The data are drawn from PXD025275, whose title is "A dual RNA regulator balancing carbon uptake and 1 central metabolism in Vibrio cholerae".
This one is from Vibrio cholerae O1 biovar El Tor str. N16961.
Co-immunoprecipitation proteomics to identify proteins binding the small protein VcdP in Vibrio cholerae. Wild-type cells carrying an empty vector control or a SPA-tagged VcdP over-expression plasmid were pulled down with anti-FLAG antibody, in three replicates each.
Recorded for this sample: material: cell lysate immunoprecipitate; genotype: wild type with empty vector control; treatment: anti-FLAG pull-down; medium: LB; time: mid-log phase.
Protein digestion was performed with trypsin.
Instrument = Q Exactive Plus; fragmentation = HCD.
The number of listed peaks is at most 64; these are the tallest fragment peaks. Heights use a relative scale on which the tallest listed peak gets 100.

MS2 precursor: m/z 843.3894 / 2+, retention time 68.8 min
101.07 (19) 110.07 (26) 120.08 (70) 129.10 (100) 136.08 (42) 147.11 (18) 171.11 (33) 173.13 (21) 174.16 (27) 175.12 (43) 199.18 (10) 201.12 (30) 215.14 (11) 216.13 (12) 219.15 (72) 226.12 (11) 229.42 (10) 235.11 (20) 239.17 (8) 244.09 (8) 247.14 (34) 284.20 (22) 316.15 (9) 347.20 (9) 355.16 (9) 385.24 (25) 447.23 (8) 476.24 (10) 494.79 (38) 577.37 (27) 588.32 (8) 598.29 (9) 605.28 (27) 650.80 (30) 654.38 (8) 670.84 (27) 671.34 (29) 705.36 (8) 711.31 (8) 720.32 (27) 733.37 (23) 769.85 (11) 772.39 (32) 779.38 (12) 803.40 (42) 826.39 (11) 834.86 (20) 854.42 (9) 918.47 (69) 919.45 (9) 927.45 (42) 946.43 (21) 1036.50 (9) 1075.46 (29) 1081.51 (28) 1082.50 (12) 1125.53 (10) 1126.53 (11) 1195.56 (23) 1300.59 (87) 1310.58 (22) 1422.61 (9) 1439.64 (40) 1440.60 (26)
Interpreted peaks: y1 175.12, y3 347.20, y4 476.24, y5 605.28, y6 733.37, y8 918.47, y10 1195.56, y10²⁺ 598.29, y11 1310.58, y12 1439.64, y12²⁺ 720.32, y13²⁺ 769.85, b2 247.14, b9 1081.51, y12-NH3 1422.61, y12-H2O²⁺ 711.31, a2 219.15, prec-NH3²⁺ 834.86, imm Q 101.07, imm F 120.08, imm Y 136.08
Call: FVEDNYGQKEEATR
Conf.: 99%
Also possible: nothing close
Chemical formula: C72H108N20O27; Mass error: -3.0 ppm; Cleavages seen: 10 of 13; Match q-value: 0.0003; Protein: Acetate kinase 1 (ackA1, Q9KT07); Protein positions: 284-297; Measured neutral mass: 1684.764 Da